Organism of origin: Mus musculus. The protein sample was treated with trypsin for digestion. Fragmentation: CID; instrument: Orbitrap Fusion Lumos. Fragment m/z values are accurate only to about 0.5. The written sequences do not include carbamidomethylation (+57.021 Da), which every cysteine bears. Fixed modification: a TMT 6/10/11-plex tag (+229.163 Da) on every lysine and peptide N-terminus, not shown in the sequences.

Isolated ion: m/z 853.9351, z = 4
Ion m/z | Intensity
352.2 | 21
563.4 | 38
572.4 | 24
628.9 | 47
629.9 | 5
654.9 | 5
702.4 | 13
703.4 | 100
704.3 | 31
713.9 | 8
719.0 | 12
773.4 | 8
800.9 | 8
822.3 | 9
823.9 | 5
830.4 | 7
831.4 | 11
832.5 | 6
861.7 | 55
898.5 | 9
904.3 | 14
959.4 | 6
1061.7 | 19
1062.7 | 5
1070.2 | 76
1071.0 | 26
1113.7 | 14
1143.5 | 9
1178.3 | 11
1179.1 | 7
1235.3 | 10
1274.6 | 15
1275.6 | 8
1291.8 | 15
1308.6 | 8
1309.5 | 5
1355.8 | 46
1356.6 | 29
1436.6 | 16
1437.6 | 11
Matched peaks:
703.4	y4
1070.2	y17²⁺
861.7	y21³⁺
1355.8	b23²⁺
704.3	y4 iso1
352.2	y4²⁺
1291.8	b22²⁺
1274.6	b10
1113.7	b19²⁺
702.4	b4
831.4	y5
1178.3	b20²⁺
1235.3	b21²⁺
1143.5	b9-H2O
773.4	b5
1275.6	b10 iso1
713.9	y17³⁺
830.4	b6
832.5	y5 iso1
959.4	b7
Suggested sequence: DDIEAGETTLP[Oxidation]GDAIHTMIENLQPETK
Estimated probability: 0.75
Alternative assignments: DDIEAGETTLPGDAIHTM[Oxidation]IENLQPETK, probability 0.15
Same sequence; the site is what is uncertain.
From protein: Collagen alpha-1(XII) chain (Col12a1, Q60847)
Measured neutral mass: 3411.711 Da